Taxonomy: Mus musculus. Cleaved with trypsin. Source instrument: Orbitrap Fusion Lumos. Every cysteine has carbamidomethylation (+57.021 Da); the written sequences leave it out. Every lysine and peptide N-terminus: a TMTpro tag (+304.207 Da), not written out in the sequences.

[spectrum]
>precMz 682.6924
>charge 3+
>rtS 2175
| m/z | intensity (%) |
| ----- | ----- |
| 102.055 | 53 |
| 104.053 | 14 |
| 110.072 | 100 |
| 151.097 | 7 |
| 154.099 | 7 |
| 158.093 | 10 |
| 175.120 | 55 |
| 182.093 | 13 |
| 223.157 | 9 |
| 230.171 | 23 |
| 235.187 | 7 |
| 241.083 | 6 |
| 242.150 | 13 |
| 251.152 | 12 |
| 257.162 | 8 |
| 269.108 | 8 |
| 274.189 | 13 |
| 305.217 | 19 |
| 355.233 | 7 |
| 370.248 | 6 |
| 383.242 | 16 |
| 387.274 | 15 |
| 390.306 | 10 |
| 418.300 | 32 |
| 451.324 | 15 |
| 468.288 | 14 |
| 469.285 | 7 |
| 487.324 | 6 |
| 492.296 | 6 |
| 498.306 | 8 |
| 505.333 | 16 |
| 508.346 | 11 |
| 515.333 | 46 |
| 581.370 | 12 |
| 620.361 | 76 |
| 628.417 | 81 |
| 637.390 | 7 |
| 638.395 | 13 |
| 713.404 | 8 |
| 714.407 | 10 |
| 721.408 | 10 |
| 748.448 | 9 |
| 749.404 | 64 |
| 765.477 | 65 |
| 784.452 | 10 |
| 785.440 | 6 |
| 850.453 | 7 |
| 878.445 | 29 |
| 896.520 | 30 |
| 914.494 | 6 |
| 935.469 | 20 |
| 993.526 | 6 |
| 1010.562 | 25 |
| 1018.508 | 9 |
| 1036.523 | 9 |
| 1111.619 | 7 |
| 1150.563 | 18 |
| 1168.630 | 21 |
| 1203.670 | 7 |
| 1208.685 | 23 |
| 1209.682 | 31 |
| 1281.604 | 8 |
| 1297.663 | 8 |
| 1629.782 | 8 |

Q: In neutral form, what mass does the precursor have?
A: Mass (neutral) 2045.055 Da, computed as (m/z − 1.00728) × 3.

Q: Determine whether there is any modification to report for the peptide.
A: The answer is no.

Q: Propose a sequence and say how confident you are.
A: LSDEEGTNMHLQLVR
Match probability: 0.99
Runners-up: none found

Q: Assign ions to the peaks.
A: 102.06 = immonium E, 104.05 = immonium M, 110.07 = immonium H, 158.09 = y(1)-NH3, 175.12 = y(1), 223.16 = internal HL-CO, 242.15 = internal LQ, 251.15 = internal HL, 257.16 = y(2)-NH3, 269.11 = internal MH, 274.19 = y(2), 305.22 = tag ion, 355.23 = internal LQL, 370.25 = y(3)-NH3, 383.24 = y(6)^2, 387.27 = y(3), 390.31 = a(1), 418.30 = b(1), 487.32 = b(2)-H2O, 492.30 = internal HLQL, 498.31 = y(4)-NH3, 505.33 = b(2), 515.33 = y(4), 620.36 = b(3), 628.42 = y(5), 721.41 = a(4), 748.45 = y(6)-NH3, 749.40 = b(4), 765.48 = y(6), 850.45 = a(5), 878.45 = b(5), 896.52 = y(7), 935.47 = b(6), 993.53 = y(8)-NH3, 1010.56 = y(8), 1018.51 = b(7)-H2O, 1036.52 = b(7), 1111.62 = y(9), 1150.56 = b(8), 1168.63 = y(10), 1281.60 = b(9)

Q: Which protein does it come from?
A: N-terminal EF-hand calcium-binding protein 2 (Necab2, Q91ZP9), residues 278 to 292.

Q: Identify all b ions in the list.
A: b1, b2, b3, b4, b5, b6, b7, b8 and b9.

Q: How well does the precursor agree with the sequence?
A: Theory gives m/z 682.6918; the error is then +0.9 ppm.